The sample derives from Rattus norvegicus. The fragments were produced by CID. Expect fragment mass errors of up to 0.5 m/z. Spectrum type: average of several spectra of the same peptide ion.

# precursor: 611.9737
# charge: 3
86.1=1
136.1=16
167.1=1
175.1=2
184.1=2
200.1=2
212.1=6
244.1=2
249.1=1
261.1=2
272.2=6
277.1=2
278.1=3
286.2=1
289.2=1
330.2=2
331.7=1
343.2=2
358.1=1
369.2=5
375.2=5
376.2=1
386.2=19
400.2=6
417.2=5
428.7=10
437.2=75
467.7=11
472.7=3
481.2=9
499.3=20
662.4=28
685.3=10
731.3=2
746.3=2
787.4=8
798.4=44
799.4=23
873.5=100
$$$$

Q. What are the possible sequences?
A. MERPNGLYPNYLNPR - very high, 99%

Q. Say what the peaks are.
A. y7 873.5, y7^2+ 437.2, b7 798.4, y5 662.4, b7 iso1 799.4, y4 499.3, y3 386.2, immonium Y 136.1, b6 685.3, b8^2+ 481.2, y13^2+ 787.4, y2 272.2, b3 417.2, y3-NH3 369.2, b2 261.1, immonium L/I 86.1

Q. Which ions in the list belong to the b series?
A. b2, b3, b6, b7 and b8.

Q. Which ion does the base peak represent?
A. m/z 873.5, ion y7, the last 7 residues (PNYLNPR), charge 1+.

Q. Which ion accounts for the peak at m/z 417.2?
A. m/z 417.2, ion b3, the first 3 residues (MER), charge 1+.